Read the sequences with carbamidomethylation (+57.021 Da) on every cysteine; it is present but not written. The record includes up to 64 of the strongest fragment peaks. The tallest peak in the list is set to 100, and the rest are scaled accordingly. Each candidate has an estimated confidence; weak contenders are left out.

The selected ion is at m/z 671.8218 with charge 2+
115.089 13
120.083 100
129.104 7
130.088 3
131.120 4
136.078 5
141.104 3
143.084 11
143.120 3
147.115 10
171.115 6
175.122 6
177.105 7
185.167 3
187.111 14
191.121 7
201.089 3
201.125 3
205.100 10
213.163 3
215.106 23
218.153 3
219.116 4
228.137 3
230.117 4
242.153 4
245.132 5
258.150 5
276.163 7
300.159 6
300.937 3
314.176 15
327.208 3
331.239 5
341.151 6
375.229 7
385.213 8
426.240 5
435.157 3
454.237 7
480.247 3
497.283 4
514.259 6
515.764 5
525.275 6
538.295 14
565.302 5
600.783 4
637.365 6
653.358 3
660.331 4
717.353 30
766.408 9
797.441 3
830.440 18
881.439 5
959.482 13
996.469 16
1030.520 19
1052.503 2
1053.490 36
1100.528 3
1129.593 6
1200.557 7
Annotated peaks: 147.12 (y1), 276.16 (y2), 375.23 (y3), 538.30 (y4), 637.37 (y5), 766.41 (y6), 881.44 (y7), 996.47 (y8), 1053.49 (y9), 1200.56 (y10), 600.78 (y10^2+), 143.08 (b2), 129.10 (y1-18), 130.09 (y1-17), 258.15 (y2-18), 115.09 (a2), 177.11 (internal FG-28), 191.12 (internal AF-28), 205.10 (internal FG), 219.12 (internal AF), 435.16 (internal FGN[+0.9840]D), 120.08 (Imm-F), 136.08 (Imm-Y)
Ranked matches:
- AAFGN[+0.9840]DEVYVEK (confident)
Bonds covered: 10 of 11
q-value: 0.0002
Precursor neutral mass: 1341.629 Da
Order not fixed by the main ion series: none

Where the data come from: Sample details: material: bacterial cells; medium: meat simulation medium; time: exponential growth phase. Digestion of the proteins employed trypsin. Tandem mass spectra were obtained on Q Exactive HF-X by means of HCD fragmentation.